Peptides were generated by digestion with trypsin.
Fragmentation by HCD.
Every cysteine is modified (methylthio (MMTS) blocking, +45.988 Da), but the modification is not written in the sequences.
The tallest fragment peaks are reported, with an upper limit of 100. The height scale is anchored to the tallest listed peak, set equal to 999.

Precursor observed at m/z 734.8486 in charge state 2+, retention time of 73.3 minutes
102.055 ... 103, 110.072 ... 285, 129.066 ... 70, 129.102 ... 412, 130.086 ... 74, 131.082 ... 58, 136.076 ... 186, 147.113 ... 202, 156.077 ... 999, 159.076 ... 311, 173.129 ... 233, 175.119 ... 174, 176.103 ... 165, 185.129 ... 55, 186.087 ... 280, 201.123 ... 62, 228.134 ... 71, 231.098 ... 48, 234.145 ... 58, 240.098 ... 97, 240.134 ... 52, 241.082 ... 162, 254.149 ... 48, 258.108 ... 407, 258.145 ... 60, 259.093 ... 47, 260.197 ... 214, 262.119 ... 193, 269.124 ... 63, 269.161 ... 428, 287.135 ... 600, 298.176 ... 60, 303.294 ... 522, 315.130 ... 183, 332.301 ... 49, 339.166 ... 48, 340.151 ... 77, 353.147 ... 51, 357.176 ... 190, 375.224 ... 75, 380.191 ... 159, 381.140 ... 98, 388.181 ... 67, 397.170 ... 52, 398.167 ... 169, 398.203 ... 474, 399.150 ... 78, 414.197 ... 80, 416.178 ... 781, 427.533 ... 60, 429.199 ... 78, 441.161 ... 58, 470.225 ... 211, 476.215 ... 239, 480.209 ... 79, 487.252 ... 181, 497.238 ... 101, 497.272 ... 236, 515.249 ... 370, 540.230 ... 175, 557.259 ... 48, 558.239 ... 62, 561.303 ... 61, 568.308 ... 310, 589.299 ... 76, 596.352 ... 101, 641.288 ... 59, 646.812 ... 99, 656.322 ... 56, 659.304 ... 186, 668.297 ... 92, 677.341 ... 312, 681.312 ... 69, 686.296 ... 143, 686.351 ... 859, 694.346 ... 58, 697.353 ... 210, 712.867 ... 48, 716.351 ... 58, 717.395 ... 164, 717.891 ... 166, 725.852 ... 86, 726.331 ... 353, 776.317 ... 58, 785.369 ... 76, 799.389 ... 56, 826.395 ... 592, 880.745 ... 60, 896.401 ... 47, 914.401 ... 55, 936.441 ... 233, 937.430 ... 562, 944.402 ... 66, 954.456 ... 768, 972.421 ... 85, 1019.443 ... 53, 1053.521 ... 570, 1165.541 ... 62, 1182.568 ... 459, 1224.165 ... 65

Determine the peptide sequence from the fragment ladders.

The precursor, m/z 734.8486 with charge state 2+, has neutral mass 1467.683 Da.

From a start of water plus a proton (19.018), the y ions read from the C-terminal end:
y1 156.077: +137.059 = H
y2 269.161: +113.084 = L/I
y3 398.203: +129.042 = E
y4 497.272: +99.069 = V
y5 568.308: +71.036 = A
y6 697.353: +129.045 = E
y7 826.395: +129.042 = E
y8 954.456: +128.061 = Q
y9 1053.521: +99.065 = V
y10 1182.568: +129.047 = E
The gap from the last y ion to the whole peptide (MH+) is 286.12, which corresponds to an unread stretch

b ladder, starting at 1.007 for a proton, read from the N-terminus:
b2 159.076: +158.069 = possibly A + S, or G + T (order not shown)
b3 287.135: +128.059 = Q
b4 416.178: +129.043 = E
b5 515.249: +99.071 = V
b? 972.421: +457.172 = an unread stretch

What the steps support is (158.069 Da)QEVQEEAVELH; they leave the rest open. Read L as L or I.

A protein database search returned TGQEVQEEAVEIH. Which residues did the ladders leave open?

158.069: TG, 158.069 by calculation
Total: 1467.684 Da calculated, 1467.683 Da from the precursor.

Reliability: 99%
Ion assignments:
immonium E 102.055
immonium H 110.072
a2 131.082
y1 156.077
b2 159.076
internal GQ 186.087
internal VQ 228.134
internal EE-CO 231.098
internal QE-H2O 240.098
internal EE-H2O 241.082
internal QE 258.108
internal EE 259.093
b3-H2O 269.124
y2 269.161
b3 287.135
internal GQE 315.130
internal QEV-H2O 339.166
internal QEV 357.176
y3-H2O 380.191
a4 388.181
b4-H2O 398.167
y3 398.203
b4-NH3 399.150
internal GQEV 414.197
b4 416.178
internal EEAV 429.199
a5 487.252
b5-H2O 497.238
y4 497.272
b5 515.249
y5 568.308
y11-H2O(2+) 646.812
y6 697.353
parent-NH3(2+) 726.331
y7 826.395
y8-H2O 936.441
y8-NH3 937.430
y8 954.456
b9 972.421
y9 1053.521
y10-NH3 1165.541
y10 1182.568